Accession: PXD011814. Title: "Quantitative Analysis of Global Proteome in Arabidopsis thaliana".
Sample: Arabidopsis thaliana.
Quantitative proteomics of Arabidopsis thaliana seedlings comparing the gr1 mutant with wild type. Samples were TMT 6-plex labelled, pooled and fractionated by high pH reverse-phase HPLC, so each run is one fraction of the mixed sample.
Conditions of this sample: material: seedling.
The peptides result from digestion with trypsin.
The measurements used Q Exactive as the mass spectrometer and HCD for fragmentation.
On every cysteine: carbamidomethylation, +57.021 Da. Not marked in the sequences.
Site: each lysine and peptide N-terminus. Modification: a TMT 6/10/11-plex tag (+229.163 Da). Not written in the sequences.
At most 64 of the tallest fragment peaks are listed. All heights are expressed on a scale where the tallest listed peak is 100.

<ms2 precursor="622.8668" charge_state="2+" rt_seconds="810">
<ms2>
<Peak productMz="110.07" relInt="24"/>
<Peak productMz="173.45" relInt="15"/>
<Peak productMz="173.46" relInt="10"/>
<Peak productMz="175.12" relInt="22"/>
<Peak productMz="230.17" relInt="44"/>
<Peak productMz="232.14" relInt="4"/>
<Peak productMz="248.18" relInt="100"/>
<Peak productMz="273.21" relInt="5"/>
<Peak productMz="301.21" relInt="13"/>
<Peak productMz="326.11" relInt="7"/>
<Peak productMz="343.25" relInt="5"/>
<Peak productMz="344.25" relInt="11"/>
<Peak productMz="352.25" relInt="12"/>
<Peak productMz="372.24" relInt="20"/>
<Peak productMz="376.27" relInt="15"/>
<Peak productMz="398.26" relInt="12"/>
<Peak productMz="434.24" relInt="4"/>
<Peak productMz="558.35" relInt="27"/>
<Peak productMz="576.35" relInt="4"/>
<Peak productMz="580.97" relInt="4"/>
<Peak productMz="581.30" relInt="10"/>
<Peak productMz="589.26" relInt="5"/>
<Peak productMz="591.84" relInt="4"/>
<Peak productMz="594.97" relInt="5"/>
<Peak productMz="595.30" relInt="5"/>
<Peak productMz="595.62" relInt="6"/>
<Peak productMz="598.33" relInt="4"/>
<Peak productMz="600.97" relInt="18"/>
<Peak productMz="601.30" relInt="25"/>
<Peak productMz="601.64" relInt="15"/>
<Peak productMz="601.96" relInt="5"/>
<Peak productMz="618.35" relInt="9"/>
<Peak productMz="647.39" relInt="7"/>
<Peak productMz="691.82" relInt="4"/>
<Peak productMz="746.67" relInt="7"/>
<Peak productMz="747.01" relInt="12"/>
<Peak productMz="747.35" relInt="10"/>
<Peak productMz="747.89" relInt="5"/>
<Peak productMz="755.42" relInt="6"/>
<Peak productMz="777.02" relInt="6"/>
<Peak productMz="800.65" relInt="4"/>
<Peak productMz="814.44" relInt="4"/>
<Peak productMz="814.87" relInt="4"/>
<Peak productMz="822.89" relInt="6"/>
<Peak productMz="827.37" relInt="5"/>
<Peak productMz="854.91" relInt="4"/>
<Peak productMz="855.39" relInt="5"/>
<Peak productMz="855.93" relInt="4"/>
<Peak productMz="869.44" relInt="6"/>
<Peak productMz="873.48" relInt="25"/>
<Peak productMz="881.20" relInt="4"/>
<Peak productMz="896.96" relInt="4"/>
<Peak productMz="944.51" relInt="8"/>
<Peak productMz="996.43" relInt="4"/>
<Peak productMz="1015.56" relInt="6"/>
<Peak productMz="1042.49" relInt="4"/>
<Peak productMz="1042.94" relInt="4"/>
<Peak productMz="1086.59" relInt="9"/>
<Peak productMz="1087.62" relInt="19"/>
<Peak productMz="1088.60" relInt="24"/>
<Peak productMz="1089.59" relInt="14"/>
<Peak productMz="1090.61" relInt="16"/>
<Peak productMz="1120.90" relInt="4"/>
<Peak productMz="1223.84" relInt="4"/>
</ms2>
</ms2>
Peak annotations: y1 at 376.27, y3 at 576.35, y4 at 647.39, y6 at 873.48, y7 at 944.51, b1 at 301.21, b2 at 372.24, b4 at 598.33, b7 at 869.44, y3-H2O at 558.35, a1 at 273.21, a2 at 344.25, intact tag at 230.17
Peptide call: AAPEAAEK
Estimated confidence: very likely, 95%
Other candidates: none found
Elemental formula: C49[13C]8H95N11[15N]2O17 | Calculated mass: 1243.7178 Da | Error: +1.0 ppm | Share of listed intensity explained: 26% | Backbone bonds with an ion: 5 of 7 | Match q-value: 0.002 | Precursor neutral mass: 1243.719 Da | Order taken from the database: P3-E4, A6-E7